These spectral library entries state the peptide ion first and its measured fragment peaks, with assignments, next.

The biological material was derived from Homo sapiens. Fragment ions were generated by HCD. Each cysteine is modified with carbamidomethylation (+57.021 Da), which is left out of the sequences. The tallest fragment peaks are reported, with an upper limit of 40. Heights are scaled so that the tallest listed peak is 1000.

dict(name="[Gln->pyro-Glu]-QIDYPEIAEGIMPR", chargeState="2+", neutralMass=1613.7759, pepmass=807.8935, msms=[
    (136.075,1000,"imm(Y)"),
    (1112.571,976,"y10+"),
    (773.397,640,"y7+"),
    (227.102,584,"int(PE)"),
    (354.201,532),
    (403.210,353,"y3+"),
    (886.477,350,"y8+"),
    (573.317,328,"y5+"),
    (556.791,309,"y10++"),
    (702.360,286,"y6+"),
    (467.285,244),
    (340.186,227,"int(PEI)"),
    (120.081,216),
    (956.543,171),
    (272.171,170,"y2+"),
    (1057.593,157),
    (340.148,154,"b3+"),
    (913.525,152),
    (175.119,149,"y1+"),
    (1015.521,144,"y9+"),
    (1076.590,144),
    (811.479,139),
    (1075.594,137),
    (538.319,137),
    (211.180,136),
    (239.175,132),
    (411.222,129,"int(PEIA)"),
    (912.526,128),
    (298.139,125),
    (503.210,118,"b4+"),
    (199.107,74,"int(PE-CO)"),
    (216.097,73),
    (147.112,73),
    (475.215,64,"a4+"),
    (1146.626,64),
    (589.259,63),
    (201.124,63),
    (552.286,63),
    (197.128,62,"a2+"),
    (540.267,61,"int(PEIAE)")
])
Assignment confidence: confident

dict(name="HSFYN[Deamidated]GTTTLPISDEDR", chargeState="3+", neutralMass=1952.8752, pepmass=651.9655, msms=[
    (831.382,1000,"y7+"),
    (621.245,227,"y5+"),
    (992.409,172,"b9-H2O+"),
    (487.704,168),
    (416.194,152,"y7++"),
    (577.317,126),
    (201.123,119,"int(IS)"),
    (183.149,117,"int(LP-CO)"),
    (690.403,108),
    (496.708,107,"b9-H2O++"),
    (1061.575,107),
    (734.329,106,"y6+"),
    (175.119,100,"y1+"),
    (288.202,99),
    (1010.421,81,"b9+"),
    (535.228,78,"b4+"),
    (478.699,75),
    (419.188,72,"y3+"),
    (707.274,71,"b6+"),
    (803.489,69),
    (437.180,67),
    (469.191,59),
    (808.308,56),
    (464.236,55),
    (290.145,55,"y2+"),
    (1038.490,54),
    (974.398,54),
    (167.081,54),
    (225.098,50,"b2+"),
    (932.527,48),
    (891.359,47,"b8-H2O+"),
    (1123.500,47,"b10+"),
    (503.731,46),
    (183.113,46,"int(IS-H2O)"),
    (235.155,45),
    (211.143,45,"int(LP)"),
    (229.117,44),
    (263.138,42),
    (136.075,41,"imm(Y)"),
    (944.459,39,"y8+")
])
Assignment confidence: confident

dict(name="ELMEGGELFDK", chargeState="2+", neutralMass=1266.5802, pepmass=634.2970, msms=[
    (215.138,1000,"a2+"),
    (104.053,830,"imm(M)"),
    (765.375,800,"y7+"),
    (243.133,633,"b2+"),
    (894.420,539,"y8+"),
    (136.075,407),
    (120.081,395,"imm(F)"),
    (1025.461,374,"y9+"),
    (409.207,319,"y3+"),
    (147.113,297,"y1+"),
    (261.090,296,"int(ME)"),
    (102.055,289,"a1+"),
    (636.312,278),
    (197.128,264),
    (129.102,256,"y1-H2O+"),
    (262.139,247,"y2+"),
    (356.163,240,"b3-H2O+"),
    (876.404,180,"y8-H2O+"),
    (225.123,171,"b2-H2O+"),
    (130.086,171,"y1-NH3+"),
    (522.292,169,"y4+"),
    (144.080,142),
    (708.361,136,"y6+"),
    (233.095,131,"int(ME-CO)"),
    (357.174,107,"int(GGEL)"),
    (318.108,102),
    (187.072,102,"int(EG)"),
    (173.128,98),
    (175.118,96),
    (201.123,92),
    (643.307,85),
    (355.122,85),
    (187.106,79),
    (1068.503,77),
    (110.071,76),
    (141.066,68),
    (217.137,68),
    (233.165,67),
    (374.174,66,"b3+"),
    (129.066,60)
])
Assignment confidence: confident

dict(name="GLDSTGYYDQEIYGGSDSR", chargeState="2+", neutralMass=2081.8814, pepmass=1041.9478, msms=[
    (741.315,1000,"y7+"),
    (578.252,783,"y6+"),
    (1389.589,668,"y12+"),
    (262.151,606,"y2+"),
    (854.396,481,"y8+"),
    (1226.532,480,"y11+"),
    (1609.669,479,"y14+"),
    (1111.502,313,"y10+"),
    (983.441,295,"y9+"),
    (521.232,228,"y5+"),
    (1553.645,226),
    (1552.660,198,"y13+"),
    (1611.695,184),
    (286.139,158,"b3+"),
    (175.119,153,"y1+"),
    (143.118,131,"a2+"),
    (244.165,129),
    (676.292,122,"b7-H2O+"),
    (1710.730,122,"y15+"),
    (171.113,109,"b2+"),
    (1044.010,108),
    (1094.469,101,"y10-NH3+"),
    (756.355,92),
    (821.348,88),
    (694.305,84,"b7+"),
    (203.065,52,"int(DS)"),
    (1575.779,50),
    (658.281,48),
    (1261.538,47),
    (531.247,46),
    (343.124,44),
    (1209.511,44,"y11-NH3+"),
    (373.173,43,"b4+"),
    (456.209,43,"b5-H2O+"),
    (147.113,43),
    (357.176,42),
    (846.390,41),
    (469.312,40),
    (828.374,40),
    (286.107,39)
])
Assignment confidence: confident

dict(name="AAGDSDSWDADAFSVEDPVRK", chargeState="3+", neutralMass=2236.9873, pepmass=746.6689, msms=[
    (499.335,1000,"y4+"),
    (215.138,482),
    (929.504,476,"y8+"),
    (443.213,465),
    (1048.458,450,"y19++"),
    (257.124,373),
    (861.406,369,"y15++"),
    (258.107,350,"int(ADA)"),
    (354.165,345),
    (1123.577,315),
    (425.202,308),
    (743.406,305,"y6+"),
    (724.850,287,"y13++"),
    (962.428,272,"y17++"),
    (197.128,267,"int(PV)"),
    (1076.573,267,"y9+"),
    (614.359,264,"y5+"),
    (243.133,254),
    (1448.713,247,"y13+"),
    (372.173,245),
    (842.469,245,"y7+"),
    (496.286,208),
    (1333.673,208,"y12+"),
    (225.123,206),
    (817.890,200,"y14++"),
    (724.402,195),
    (1147.609,193,"y10+"),
    (1262.637,188,"y11+"),
    (1252.617,178),
    (595.354,174),
    (275.133,173),
    (159.091,171,"imm(W)"),
    (667.334,169,"y12++"),
    (340.196,168),
    (918.921,165,"y16++"),
    (486.753,161),
    (858.718,154),
    (972.491,145),
    (228.134,141),
    (241.081,133)
])
Assignment confidence: confident